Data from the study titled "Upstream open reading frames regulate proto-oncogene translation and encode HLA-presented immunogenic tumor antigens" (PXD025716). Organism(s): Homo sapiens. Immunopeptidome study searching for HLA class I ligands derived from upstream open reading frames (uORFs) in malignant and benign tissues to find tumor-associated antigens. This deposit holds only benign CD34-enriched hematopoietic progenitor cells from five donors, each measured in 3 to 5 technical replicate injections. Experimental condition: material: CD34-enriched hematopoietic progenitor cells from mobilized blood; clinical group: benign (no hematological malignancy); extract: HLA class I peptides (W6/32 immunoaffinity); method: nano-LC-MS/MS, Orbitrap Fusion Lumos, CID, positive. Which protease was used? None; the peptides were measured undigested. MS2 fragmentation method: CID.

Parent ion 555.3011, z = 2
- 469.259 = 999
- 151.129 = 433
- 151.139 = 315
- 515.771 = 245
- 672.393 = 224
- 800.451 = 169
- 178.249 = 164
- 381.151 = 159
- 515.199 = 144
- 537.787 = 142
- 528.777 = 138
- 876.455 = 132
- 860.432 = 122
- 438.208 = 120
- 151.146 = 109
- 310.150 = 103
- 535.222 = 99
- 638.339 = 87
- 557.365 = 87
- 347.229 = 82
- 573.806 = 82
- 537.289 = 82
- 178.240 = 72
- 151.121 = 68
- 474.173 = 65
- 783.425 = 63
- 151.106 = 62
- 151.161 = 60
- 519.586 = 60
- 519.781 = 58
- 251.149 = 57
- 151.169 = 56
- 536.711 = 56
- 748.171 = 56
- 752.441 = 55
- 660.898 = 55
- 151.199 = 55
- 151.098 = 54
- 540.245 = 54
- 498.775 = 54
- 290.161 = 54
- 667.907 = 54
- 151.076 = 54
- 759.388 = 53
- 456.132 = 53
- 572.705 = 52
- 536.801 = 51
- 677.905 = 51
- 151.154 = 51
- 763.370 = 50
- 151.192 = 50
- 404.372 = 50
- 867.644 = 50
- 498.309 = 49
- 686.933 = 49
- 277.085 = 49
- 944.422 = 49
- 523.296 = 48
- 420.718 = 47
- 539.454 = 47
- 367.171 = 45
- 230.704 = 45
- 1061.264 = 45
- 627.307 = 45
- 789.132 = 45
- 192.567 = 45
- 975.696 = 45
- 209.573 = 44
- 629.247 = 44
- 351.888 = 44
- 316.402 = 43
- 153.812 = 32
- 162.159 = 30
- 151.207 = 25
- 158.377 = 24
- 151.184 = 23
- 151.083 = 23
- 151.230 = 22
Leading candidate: ATHQDPLLSK
Reliability: very strong
Formula: C48H80N14O16
Monoisotopic mass: 1108.5877 Da
Error: -0.0 ppm
Taxon: Homo sapiens
Observed mass: 1108.588 Da
Order not shown by the fragments: P6-L7, S9-K10
Interpreted peaks: 347.23 -> y3, 557.37 -> y5, 672.39 -> y6, 800.45 -> y7, 469.26 -> y8^2+, 519.78 -> y9^2+, 310.15 -> b3, 438.21 -> b4, 763.37 -> b7, 876.46 -> b8, 783.43 -> y7-17, 535.22 -> b5-18, 367.17 -> int. THQ, 381.15 -> int. HQD